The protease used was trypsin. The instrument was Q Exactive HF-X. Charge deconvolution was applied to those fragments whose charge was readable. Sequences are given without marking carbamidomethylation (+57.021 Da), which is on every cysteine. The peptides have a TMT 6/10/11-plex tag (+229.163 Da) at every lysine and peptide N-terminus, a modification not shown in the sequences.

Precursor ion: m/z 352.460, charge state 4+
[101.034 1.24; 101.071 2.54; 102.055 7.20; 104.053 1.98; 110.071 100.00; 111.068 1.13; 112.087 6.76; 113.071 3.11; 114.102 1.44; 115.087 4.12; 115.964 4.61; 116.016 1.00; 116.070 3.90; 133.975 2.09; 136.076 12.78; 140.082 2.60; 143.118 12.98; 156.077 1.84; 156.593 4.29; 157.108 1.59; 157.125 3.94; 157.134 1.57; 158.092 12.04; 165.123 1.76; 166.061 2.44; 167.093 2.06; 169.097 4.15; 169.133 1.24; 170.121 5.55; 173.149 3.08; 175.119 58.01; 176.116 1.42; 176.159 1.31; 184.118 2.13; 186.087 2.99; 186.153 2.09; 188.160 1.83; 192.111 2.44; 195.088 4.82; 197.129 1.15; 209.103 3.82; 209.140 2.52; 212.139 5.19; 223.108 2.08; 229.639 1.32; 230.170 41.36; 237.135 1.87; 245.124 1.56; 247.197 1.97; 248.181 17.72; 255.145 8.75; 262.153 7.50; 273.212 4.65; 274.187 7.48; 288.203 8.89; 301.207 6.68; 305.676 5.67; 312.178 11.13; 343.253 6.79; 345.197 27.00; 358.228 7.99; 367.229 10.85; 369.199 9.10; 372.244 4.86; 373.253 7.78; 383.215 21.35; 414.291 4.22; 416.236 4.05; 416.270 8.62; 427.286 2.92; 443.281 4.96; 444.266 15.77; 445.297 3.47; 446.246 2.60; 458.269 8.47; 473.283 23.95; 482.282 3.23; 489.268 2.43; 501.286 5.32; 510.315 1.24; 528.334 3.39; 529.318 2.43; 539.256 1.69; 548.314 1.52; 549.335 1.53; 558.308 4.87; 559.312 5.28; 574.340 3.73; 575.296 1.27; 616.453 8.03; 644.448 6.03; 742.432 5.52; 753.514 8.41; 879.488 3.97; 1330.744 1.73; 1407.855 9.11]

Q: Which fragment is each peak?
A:
mz,ion
175.119,y1+ +R
262.153,y2+ +S
458.269,y4+ +PV
229.639,y4++
742.432,y6+ +QR
879.488,y7+ +H
343.253,b1+ +L
414.291,b2+ +A
528.334,b3+ +N
157.108,y1-H2O+
158.092,y1-NH3+
245.124,y2-NH3+
101.071,Imm-Q
110.071,Imm-H
112.087,Imm-R-NH3
230.170,cleaved tag

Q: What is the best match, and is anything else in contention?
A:
  LANHQRPVSR (99%)

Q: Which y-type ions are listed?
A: y1, y2, y4, y6 and y7.